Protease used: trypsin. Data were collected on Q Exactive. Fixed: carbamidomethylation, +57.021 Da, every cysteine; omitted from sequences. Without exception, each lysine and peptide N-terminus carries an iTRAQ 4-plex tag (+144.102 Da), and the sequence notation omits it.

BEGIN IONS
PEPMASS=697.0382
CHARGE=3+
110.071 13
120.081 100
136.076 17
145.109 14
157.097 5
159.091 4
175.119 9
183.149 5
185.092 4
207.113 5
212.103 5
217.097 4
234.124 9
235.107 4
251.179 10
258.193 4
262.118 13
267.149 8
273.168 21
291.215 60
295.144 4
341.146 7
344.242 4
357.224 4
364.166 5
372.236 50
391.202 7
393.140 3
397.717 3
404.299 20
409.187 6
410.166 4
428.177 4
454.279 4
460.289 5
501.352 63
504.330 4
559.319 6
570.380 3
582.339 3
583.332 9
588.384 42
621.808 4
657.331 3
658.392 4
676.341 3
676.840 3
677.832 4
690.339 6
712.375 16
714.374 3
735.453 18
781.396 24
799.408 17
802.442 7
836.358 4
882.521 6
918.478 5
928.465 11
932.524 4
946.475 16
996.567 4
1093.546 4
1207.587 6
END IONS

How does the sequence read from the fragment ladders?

Neutral precursor mass: 2088.093 Da, from m/z 697.0382 at charge 3+.

y series, C-terminal end first, starting from the mass of water plus a proton (19.018):
y1 291.215: +272.197 = K(+144.10)
y2 404.299: +113.084 = L/I
y3 501.352: +97.053 = P
y4 588.384: +87.032 = S
y5 735.453: +147.069 = F
y6 882.521: +147.068 = F
y7 996.567: +114.046 = N
From the end of the y ladder to the whole peptide (MH+): 1092.53 = a stretch that the mass alone does not identify

Beginning at a proton (1.007), read the b ions from the N-terminus:
b1 273.168: +272.161 = Q with the terminal +144.10
b2 372.236: +99.068 = V
b4 583.332: +211.096 = a gap, perhaps N + P
b5 712.375: +129.043 = E
b6 799.408: +87.033 = S
b7 946.475: +147.067 = F
b8 1093.546: +147.071 = F
b9 1207.587: +114.041 = N

Putting the steps together: QV[211.096 Da]ESFFNFFSPLK. This is not a full sequence. Mass does not tell L from I, so L stands for either.

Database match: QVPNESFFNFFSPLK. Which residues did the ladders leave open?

PN accounts for the 211.096 gap (calc. 211.096).
The whole peptide comes to 2088.092 Da, against 2088.093 measured.

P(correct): 99%
Fragment ions:
- F immonium, 120.081
- cleaved tag, 145.109
- SP-CO internal, 157.097
- SP internal, 185.092
- SF-CO internal, 207.113
- PN internal, 212.103
- SF-H2O internal, 217.097
- FN-CO internal, 234.124
- SF internal, 235.107
- y3 2+, 251.179
- FN internal, 262.118
- FF-CO internal, 267.149
- b1, 273.168
- y1, 291.215
- FF internal, 295.144
- PNE internal, 341.146
- a2, 344.242
- b2, 372.236
- y2, 404.299
- FFN internal, 409.187
- PNES internal, 428.177
- y3, 501.352
- b4, 583.332
- y4, 588.384
- b5, 712.375
- y5, 735.453
- b6-H2O, 781.396
- b6, 799.408
- y6, 882.521
- a7, 918.478
- b7-H2O, 928.465
- b7, 946.475
- y7, 996.567
- b8, 1093.546
- b9, 1207.587